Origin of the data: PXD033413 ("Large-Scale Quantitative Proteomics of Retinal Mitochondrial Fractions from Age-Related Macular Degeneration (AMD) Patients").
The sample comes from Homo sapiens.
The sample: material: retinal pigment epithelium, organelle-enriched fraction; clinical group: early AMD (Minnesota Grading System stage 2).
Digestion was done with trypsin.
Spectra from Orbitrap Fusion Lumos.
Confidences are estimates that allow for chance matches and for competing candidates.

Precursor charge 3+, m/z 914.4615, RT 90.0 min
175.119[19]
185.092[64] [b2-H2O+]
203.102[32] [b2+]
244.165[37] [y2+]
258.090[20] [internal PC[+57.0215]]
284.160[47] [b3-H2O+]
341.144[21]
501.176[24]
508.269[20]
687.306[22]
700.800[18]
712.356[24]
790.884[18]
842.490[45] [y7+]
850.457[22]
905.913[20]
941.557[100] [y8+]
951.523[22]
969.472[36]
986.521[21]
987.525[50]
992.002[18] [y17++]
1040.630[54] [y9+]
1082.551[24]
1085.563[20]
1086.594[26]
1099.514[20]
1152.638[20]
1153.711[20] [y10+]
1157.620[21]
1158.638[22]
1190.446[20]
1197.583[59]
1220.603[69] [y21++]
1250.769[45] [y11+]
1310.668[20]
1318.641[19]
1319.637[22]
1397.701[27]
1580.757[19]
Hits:
  TTVPC[+57.0215]VTHAGFC[+57.0215]C[+57.0215]PLVVTMRPIPK | fairly high, 90%
PTMs: carbamidomethylation on C5, carbamidomethylation on C12 and carbamidomethylation on C13; Calculated monoisotopic mass: 2740.3685 Da; Mass error: -2.1 ppm; Intensity explained: 45%; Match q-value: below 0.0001; Protein's organism: Homo sapiens; Residues the ladder does not order: P4-T7, H8-C13, T18-I22, P23-K24